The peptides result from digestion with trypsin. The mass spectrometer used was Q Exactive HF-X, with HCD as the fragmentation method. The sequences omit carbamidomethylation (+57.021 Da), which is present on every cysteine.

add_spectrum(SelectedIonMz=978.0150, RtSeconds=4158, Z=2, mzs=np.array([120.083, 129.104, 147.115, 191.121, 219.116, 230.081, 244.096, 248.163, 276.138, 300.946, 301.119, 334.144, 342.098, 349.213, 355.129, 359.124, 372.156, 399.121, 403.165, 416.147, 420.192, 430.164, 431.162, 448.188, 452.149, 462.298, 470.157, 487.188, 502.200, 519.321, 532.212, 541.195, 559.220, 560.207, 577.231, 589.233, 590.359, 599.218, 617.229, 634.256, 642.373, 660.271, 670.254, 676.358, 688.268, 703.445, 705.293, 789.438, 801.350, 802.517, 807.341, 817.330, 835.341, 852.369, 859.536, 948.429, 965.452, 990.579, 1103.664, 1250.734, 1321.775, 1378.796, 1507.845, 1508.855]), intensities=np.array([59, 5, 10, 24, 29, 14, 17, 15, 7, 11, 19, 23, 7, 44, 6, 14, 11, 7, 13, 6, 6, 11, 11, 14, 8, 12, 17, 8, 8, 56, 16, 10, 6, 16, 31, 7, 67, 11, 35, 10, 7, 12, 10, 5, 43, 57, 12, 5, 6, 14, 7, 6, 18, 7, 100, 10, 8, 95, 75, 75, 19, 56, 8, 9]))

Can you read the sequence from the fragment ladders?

Given a precursor m/z of 978.0150 and a charge of 2+, the neutral mass equals 1954.015 Da.

y ions: C-terminus first, starting mass water plus a proton (19.018):
y1 147.115: +128.097 = K
y2 248.163: +101.048 = T
y3 349.213: +101.050 = T
y4 462.298: +113.085 = L/I
y5 519.321: +57.023 = G
y6 590.359: +71.038 = A
y7 703.445: +113.086 = L/I
y8 802.517: +99.072 = V
y9 859.536: +57.019 = G
y10 990.579: +131.043 = M
y11 1103.664: +113.085 = L/I
y12 1250.734: +147.070 = F
y13 1321.775: +71.041 = A
y14 1378.796: +57.021 = G
y15 1507.845: +129.049 = E
Spacing between the final y ion and MH+: 447.18 = residues not identified by this step

b ladder (N-terminus first), start = proton (1.007):
b2 219.116: +218.109 = a mass that would fit A + F
b3 334.144: +115.028 = D
b4 448.188: +114.044 = N
b5 577.231: +129.043 = E
b6 634.256: +57.025 = G
b7 705.293: +71.037 = A
b8 852.369: +147.076 = F
b9 965.452: +113.083 = L/I

Combined: {218.109}DNEGAFLMGVLAGLTTK. These steps give only the mass of each gap. Mass does not tell L from I, so L stands for either.

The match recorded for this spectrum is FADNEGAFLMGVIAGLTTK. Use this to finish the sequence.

- FA: calculated 218.106, observed 218.109
Total: 1953.987 Da calculated, 1954.015 Da from the precursor.

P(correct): 0.99
Peak assignments:
120.083	imm F
129.104	y1-H2O
147.115	y1
191.121	a2
219.116	b2
230.081	internal DN
244.096	internal NE
248.163	y2
276.138	internal GAF
301.119	internal ADN
334.144	b3
349.213	y3
359.124	internal DNE
372.156	internal NEGA
416.147	internal DNEG
420.192	a4
430.164	internal ADNE
431.162	b4-NH3
448.188	b4
462.298	y4
519.321	y5
559.220	b5-H2O
560.207	b5-NH3
577.231	b5
590.359	y6
617.229	b6-NH3
634.256	b6
688.268	b7-NH3
703.445	y7
705.293	b7
802.517	y8
835.341	b8-NH3
852.369	b8
859.536	y9
948.429	b9-NH3
965.452	b9
990.579	y10
1103.664	y11
1250.734	y12
1321.775	y13
1378.796	y14
1507.845	y15
1508.855	y15 M+1